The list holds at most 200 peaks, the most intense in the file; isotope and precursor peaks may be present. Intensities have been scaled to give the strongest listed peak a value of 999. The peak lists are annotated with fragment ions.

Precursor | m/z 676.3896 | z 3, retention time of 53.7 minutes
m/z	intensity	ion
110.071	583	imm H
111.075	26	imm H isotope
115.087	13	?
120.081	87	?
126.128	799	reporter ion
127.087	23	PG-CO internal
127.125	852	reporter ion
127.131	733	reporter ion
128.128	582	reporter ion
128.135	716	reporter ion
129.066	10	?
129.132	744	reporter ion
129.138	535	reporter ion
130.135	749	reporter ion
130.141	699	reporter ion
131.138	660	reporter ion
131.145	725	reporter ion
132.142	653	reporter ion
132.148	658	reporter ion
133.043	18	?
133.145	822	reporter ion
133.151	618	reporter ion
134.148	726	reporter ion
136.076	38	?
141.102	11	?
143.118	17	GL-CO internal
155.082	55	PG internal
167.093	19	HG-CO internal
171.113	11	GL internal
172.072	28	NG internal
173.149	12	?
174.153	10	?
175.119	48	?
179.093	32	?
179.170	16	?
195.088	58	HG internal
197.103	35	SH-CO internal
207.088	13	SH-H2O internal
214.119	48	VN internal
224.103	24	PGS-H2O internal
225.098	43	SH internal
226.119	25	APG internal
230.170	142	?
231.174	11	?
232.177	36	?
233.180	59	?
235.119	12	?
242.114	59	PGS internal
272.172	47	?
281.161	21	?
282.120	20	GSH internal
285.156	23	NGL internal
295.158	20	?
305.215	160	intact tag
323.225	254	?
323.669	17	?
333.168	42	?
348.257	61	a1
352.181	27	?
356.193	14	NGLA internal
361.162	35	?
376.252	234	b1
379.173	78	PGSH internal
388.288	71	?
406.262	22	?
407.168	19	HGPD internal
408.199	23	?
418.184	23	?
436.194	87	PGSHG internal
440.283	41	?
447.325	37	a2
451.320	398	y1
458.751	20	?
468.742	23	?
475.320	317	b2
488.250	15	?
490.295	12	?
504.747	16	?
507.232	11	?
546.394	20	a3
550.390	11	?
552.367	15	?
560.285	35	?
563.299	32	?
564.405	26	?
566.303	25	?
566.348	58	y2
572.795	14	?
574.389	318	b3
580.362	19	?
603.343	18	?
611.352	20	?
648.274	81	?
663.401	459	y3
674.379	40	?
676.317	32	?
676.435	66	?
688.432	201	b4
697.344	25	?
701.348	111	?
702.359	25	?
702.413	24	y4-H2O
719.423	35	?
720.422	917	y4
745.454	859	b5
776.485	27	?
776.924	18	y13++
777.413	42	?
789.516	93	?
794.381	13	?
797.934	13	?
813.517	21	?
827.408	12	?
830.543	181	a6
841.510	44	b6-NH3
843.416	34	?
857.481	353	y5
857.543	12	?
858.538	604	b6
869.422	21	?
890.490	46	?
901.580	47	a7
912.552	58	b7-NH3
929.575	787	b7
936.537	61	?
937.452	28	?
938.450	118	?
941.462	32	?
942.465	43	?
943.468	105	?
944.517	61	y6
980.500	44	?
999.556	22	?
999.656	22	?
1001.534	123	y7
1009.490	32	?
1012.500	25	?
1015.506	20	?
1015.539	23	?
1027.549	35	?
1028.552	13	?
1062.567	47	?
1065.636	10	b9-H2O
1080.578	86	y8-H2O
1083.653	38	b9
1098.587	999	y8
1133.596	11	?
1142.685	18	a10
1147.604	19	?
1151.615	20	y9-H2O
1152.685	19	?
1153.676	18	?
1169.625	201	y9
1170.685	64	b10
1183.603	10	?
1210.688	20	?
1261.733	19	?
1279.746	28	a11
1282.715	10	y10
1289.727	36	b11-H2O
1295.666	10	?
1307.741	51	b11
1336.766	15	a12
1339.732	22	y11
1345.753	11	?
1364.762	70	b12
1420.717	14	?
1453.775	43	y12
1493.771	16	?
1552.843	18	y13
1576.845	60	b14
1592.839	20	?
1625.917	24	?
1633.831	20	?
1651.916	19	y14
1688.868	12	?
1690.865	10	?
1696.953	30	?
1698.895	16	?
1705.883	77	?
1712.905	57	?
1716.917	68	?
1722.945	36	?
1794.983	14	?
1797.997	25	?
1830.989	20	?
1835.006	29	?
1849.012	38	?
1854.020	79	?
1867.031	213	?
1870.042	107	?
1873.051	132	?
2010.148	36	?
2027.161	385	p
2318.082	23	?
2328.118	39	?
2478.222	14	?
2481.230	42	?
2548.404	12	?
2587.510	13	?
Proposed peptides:
1. [TMTpro]-AVVNGLAPGSHGPDK[TMTpro] | 99%
Calculated monoisotopic mass: 2026.1457 Da
Precursor error: +0.6 ppm
Explained intensity: 83%
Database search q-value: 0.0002
Neutral mass: 2026.147 Da

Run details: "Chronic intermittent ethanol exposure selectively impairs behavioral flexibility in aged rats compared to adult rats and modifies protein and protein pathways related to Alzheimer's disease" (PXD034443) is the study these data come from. The sample was taken from Rattus norvegicus. Sample conditions: material: hippocampus; time: young adult (8 weeks old at start); tmt mix: ethanol gavage and water gavage rats; fraction: 6. Protease: trypsin. Instrument | Q Exactive HF.